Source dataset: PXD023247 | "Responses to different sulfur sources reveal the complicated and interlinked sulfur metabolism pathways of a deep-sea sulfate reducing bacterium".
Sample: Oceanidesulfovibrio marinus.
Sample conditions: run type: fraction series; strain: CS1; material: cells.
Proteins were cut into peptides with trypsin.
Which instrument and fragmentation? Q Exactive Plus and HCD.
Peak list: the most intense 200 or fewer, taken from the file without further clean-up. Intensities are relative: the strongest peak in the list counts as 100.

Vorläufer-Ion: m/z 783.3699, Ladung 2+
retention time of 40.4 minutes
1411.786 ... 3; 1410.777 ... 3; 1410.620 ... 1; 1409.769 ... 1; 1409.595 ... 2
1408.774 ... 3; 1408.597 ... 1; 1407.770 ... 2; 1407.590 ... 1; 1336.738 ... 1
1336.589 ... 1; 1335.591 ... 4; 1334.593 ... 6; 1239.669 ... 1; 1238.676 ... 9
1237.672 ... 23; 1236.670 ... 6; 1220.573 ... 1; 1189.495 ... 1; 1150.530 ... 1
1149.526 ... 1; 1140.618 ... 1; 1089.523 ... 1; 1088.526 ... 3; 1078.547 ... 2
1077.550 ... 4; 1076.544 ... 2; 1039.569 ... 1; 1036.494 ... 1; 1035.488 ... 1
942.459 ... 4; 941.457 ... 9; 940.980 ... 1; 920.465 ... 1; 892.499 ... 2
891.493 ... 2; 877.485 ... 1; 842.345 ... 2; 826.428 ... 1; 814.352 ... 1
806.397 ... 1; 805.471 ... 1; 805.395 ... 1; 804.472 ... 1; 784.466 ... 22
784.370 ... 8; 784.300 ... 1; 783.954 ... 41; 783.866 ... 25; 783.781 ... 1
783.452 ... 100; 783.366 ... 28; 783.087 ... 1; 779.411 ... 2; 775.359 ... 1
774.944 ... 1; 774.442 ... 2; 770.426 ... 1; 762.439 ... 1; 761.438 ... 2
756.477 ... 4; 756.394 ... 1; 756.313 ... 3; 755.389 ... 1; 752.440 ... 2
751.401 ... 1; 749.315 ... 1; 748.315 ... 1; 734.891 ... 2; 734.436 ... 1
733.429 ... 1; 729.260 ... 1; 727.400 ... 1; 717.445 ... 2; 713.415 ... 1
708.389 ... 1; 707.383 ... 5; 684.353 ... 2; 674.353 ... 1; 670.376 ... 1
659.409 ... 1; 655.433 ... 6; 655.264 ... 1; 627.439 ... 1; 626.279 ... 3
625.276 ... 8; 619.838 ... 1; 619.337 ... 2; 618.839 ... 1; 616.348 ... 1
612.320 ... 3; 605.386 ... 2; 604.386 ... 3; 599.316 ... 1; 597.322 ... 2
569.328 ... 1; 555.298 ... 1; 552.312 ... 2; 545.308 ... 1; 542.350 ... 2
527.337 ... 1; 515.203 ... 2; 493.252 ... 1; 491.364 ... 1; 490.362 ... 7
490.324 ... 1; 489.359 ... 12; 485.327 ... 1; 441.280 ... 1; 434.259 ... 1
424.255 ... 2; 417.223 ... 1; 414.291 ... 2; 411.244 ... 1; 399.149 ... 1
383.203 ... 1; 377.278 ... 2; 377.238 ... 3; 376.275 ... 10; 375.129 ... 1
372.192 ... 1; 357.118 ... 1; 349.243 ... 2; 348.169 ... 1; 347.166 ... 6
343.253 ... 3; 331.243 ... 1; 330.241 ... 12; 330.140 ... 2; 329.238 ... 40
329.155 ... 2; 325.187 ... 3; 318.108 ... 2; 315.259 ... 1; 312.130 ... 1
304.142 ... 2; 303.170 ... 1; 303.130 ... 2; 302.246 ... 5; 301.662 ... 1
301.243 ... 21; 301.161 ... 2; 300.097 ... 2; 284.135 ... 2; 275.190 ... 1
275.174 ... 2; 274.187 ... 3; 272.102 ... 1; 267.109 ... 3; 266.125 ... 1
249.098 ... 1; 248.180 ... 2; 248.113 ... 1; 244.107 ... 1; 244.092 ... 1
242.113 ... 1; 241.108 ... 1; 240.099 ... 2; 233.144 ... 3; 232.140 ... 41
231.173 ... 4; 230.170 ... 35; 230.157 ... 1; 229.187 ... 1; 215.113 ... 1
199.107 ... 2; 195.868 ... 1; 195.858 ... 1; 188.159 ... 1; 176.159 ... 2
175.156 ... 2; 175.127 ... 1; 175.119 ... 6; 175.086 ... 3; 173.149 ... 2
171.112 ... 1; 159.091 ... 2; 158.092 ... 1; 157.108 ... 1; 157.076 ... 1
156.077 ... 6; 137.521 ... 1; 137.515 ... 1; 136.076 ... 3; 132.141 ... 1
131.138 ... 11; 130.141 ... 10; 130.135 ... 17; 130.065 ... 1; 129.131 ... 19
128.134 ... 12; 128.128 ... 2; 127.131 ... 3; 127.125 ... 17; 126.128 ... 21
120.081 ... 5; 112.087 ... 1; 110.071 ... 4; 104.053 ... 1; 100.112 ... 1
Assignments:
175.119	y1 +R
232.140	y2 +G
347.166	y3 +N[Deamidated]
625.276	y5 +FM
1189.495	y11
377.238	b1 +[TMT6plex]-F
434.259	b2 +G
597.322	b3 +Y
684.353	b4 +S
755.389	b5 +A
826.428	b6 +A
941.457	b7 +D
1088.526	b8 +F
1334.593	b10 +MN[Deamidated]
157.108	y1-H2O
158.092	y1-NH3
215.113	y2-NH3
329.155	y3-H2O
330.140	y3-NH3
349.243	a1
569.328	a3
727.400	a5
783.366	parent²⁺
104.053	M immonium
112.087	R-NH3 immonium
120.081	F immonium
136.076	Y immonium
230.170	tag ion
126.128	tag reporter
127.125	tag reporter
127.131	tag reporter
128.128	tag reporter
128.134	tag reporter
129.131	tag reporter
130.135	tag reporter
130.141	tag reporter
131.138	tag reporter
132.141	tag reporter+i
231.173	tag ion+i
233.144	y2+i
348.169	y3+i
626.279	y5+i
756.394	b5+i
783.866	parent²⁺+i
784.370	parent²⁺+2i
942.459	b7+i
1089.523	b8+i
1335.591	b10+i
1336.589	b10+2i
Sequence: [TMT6plex]-FGYSAADFMN[Deamidated]GR
Probability correct: 0.99
PTMs: a TMT 6/10/11-plex tag on the N-terminus and deamidation on N10
Elemental formula: C67[13C]4H101N16[15N]O21S
Calculated monoisotopic mass: 1564.7183 Da
Intensity explained: 40%
Backbone bonds with an ion: 11 of 11
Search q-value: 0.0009
Observed mass: 1564.725 Da
Order not shown by the fragments: none